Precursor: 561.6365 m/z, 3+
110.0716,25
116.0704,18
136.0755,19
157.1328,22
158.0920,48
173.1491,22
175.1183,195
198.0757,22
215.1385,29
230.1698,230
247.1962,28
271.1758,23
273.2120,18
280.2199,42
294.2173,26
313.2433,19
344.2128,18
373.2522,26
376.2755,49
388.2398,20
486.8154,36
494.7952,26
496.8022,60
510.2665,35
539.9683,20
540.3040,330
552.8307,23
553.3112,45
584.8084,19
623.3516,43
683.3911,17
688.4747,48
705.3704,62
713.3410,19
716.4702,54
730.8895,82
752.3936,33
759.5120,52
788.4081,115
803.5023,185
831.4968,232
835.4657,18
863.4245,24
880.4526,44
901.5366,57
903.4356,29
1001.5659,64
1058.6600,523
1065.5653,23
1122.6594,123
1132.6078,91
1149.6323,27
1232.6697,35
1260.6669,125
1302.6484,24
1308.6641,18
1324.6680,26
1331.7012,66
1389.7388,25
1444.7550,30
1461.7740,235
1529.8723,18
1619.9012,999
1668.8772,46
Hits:
#1 (tmt)-K(tmt)EDM(ox)SMQAIR [99%]
Calculated mass: 1681.8897 Da
Share of listed intensity explained: 39%
Residues whose order the peaks leave open: M6-Q7, A8-I9
Annotated peaks: 158.0920 -> y1-17 | 175.1183 -> y1 | 230.1698 -> tag ion | 271.1758 -> y2-17 | 294.2173 -> b1^2+ | 540.3040 -> prec-64^3+ | 688.4747 -> a2 | 705.3704 -> y6 | 716.4702 -> b2 | 788.4081 -> y7-64 | 803.5023 -> a3 | 831.4968 -> b3 | 903.4356 -> y8-64 | 1001.5659 -> b5-64 | 1065.5653 -> b5 | 1132.6078 -> b6-64 | 1260.6669 -> b7-64 | 1324.6680 -> b7 | 1331.7012 -> b8-64

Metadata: The protein sample was treated with trypsin for digestion. Acquisition was done on Orbitrap Fusion Lumos.